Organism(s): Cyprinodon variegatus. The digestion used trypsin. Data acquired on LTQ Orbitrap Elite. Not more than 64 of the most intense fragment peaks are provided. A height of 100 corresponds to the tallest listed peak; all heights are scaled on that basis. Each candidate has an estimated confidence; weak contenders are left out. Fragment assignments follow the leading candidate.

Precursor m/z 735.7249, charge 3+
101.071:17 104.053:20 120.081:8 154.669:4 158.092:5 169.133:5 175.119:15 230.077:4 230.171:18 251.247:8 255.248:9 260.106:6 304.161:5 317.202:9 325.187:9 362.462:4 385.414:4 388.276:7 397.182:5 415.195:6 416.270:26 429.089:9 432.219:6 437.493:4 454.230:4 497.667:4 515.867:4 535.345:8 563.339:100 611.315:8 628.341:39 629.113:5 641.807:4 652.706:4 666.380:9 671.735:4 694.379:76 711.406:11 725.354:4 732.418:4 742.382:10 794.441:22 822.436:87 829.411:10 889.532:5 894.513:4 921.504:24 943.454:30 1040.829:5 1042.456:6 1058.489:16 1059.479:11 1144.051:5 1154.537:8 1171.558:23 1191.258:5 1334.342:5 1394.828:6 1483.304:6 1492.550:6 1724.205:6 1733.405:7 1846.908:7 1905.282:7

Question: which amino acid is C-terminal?
R = arginine.

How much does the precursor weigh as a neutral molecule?
2204.153 Da, obtained as 3 × (m/z − 1.00728).

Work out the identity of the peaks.
101.071 imm Q; 104.053 imm M; 120.081 imm F; 158.092 y1-17; 175.119 y1; 230.077 internal DN; 230.171 intact tag; 260.106 internal MQ; 304.161 y2; 317.202 b1; 325.187 internal PVQ; 388.276 a2; 415.195 y3-17; 416.270 b2; 432.219 y3; 454.230 internal PVQE; 535.345 a3; 563.339 b3; 611.315 y5-17; 628.341 y5; 666.380 a4; 694.379 b4; 725.354 y6-17; 742.382 y6; 794.441 a5; 822.436 b5; 829.411 y7; 921.504 b6; 943.454 y8; 1058.489 y9; 1154.537 y10-17; 1171.558 y10

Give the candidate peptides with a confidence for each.
(+229.16)-SVFMQVLLDNSNPVQER
ID confidence: 99%

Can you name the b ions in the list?
b1, b2, b3, b4, b5 and b6.

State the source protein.
Apolipoprotein Bb, tandem duplicate 2 (A0A3Q2C8H7), residues 518 to 534.

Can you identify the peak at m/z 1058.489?
The ion observed at m/z 1058.489 is y9. It represents the last 9 residues (DNSNPVQER), charge 1+.

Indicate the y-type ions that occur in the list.
y1, y2, y3, y5, y6, y7, y8, y9 and y10.